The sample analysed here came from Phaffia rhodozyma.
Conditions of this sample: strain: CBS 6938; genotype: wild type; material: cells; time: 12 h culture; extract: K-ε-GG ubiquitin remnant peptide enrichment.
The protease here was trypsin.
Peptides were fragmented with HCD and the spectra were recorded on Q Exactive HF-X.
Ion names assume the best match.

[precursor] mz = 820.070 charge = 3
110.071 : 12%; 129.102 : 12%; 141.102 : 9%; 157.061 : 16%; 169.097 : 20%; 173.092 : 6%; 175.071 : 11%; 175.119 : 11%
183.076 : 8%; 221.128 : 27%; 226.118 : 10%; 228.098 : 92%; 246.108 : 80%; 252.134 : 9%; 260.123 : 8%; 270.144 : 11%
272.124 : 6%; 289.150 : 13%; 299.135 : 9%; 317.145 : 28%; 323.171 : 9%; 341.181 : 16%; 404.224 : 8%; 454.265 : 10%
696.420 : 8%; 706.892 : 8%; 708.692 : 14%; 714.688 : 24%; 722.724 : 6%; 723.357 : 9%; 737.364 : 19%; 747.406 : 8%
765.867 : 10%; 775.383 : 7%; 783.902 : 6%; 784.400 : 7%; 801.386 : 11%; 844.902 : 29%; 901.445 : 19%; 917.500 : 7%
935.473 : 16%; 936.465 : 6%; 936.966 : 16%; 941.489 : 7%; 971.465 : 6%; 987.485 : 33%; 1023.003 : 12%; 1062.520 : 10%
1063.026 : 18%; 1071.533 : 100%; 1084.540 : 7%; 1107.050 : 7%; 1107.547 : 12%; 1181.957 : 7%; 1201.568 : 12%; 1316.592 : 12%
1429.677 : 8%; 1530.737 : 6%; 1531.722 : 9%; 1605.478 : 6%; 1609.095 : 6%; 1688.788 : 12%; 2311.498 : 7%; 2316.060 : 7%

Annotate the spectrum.
175.119: y1 +R
404.224: y3 +QT
747.406: y5 +TK(gg)
935.473: y7 +GM
1201.568: y9 +EH
1316.592: y10 +D
1429.677: y11 +L
1530.737: y12 +T
765.867: y12²⁺
801.386: y13²⁺ +A
1688.788: y14 +S
844.902: y14²⁺
901.445: y15²⁺ +L
936.966: y16²⁺ +A
987.485: y17²⁺ +T
1023.003: y18²⁺ +A
1071.533: y19²⁺ +P
1107.050: y20²⁺ +A
175.071: b2 +SS
246.108: b3 +A
317.145: b4 +A
1062.520: y19-H2O²⁺
1063.026: y19-NH3²⁺
157.061: b2-H2O
228.098: b3-H2O
299.135: b4-H2O
289.150: a4
141.102: AP-CO internal
169.097: AP internal
173.092: AT internal
252.134: PAT-H2O internal
260.123: SAT internal
270.144: PAT internal
341.181: APAT internal
454.265: PATAL internal
110.071: imm(H)
1107.547: y20²⁺ isotope

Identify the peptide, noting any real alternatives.
SSAAPATALSATLDEHGMTK(gg)QTR [high, 99%]

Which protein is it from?
Multidrug/pheromone exporter, ABC superfamily (A0A0F7SQA4), residues 705 to 727.